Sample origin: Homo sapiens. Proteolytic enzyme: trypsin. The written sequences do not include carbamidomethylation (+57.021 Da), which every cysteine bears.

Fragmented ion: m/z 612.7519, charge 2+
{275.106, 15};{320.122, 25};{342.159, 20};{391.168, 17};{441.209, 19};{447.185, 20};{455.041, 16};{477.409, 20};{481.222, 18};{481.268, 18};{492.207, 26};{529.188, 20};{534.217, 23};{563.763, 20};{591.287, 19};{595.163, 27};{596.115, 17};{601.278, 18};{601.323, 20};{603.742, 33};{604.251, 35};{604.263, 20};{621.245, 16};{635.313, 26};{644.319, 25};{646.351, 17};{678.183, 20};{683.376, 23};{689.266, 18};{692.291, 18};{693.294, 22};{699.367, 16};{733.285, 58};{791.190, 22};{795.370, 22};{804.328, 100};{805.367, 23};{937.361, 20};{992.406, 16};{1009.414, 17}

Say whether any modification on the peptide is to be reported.
Yes, it has phosphorylation on S10.

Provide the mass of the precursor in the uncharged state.
In daltons, 1223.489, from (m/z − 1.00728) × 2.

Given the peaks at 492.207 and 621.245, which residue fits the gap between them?
Observed difference: 129.038. Matching residue: glutamate (E). Residue mass: 129.043.

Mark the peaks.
[(604.25, "y5"), (733.29, "y6"), (804.33, "y7"), (492.21, "b5"), (621.25, "b6"), (692.29, "b7"), (805.37, "b8"), (635.31, "y6-H3PO4"), (563.76, "p-H3PO4++"), (603.74, "p-H2O++"), (320.12, "internal DGF")]

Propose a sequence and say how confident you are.
TDGFAEAIHS[Phospho]P
Reliability: 98%

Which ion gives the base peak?
The annotation at m/z 804.328 is y7, which stands for the last 7 residues (AEAIHSP), charge 1+.